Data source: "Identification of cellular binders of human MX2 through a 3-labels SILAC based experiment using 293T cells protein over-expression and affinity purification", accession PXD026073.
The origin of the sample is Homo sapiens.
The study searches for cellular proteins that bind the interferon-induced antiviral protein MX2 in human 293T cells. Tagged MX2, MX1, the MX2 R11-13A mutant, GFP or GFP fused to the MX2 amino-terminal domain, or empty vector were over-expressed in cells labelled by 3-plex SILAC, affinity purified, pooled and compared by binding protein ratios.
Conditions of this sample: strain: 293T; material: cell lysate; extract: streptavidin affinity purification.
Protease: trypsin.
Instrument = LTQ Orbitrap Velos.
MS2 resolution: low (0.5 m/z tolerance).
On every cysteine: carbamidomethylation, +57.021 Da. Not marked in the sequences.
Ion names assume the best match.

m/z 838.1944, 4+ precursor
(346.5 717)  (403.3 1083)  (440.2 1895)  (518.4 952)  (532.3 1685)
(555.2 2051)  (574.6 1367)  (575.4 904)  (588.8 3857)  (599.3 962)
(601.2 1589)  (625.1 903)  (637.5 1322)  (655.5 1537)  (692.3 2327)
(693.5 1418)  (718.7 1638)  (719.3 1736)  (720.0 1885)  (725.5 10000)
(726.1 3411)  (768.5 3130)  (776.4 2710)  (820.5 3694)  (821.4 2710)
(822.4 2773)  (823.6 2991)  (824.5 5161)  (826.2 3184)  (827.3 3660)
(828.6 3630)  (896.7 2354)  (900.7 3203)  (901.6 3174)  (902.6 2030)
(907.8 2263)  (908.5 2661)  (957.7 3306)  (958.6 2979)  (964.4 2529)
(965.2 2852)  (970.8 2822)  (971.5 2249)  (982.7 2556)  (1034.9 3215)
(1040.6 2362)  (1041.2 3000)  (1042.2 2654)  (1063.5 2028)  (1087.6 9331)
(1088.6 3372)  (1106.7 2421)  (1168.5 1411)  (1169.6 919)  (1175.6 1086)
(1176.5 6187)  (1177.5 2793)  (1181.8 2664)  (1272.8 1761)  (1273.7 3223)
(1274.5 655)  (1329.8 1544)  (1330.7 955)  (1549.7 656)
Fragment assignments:
y4	440.2
y5 +D	555.2
y6 +H	692.3
y6 2+	346.5
y7 2+ +L	403.3
y14 2+	768.5
y16 2+ +HQ	900.7
y16 3+	601.2
y17 2+ +Y	982.7
y17 3+	655.5
y19 2+ +PI	1087.6
y19 3+	725.5
b8	1063.5
b8 2+	532.3
b9 +I	1176.5
b9 2+	588.8
b10 +P	1273.7
b10 2+	637.5
b12 +IY	1549.7
b15 2+ +HQV	957.7
b18 2+ +AVQ	1106.7
y15-H2O 2+	823.6
b22 2+ or y23-H2O 2+	1329.8
b9 isotope	1177.5
b10 isotope	1274.5
Interpretation: LK(+8)ER(+10)EEFLIPIYHQVAVQFADLHDTPGR(+10) (0.99)
Mods: a heavy SILAC label on K2, a heavy SILAC label on R4 and a heavy SILAC label on R28
Monoisotopic mass: 3348.7613 Da
Backbone bonds with an ion: 12 of 27
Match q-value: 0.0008
Protein: Acetyl-CoA carboxylase 1 (ACACA, Q13085)
Taxon: Homo sapiens
Observed mass: 3348.748 Da
Residues the ladder does not order: L1-L8, H13-Q14, A16-Q18, F19-D21, T25-R28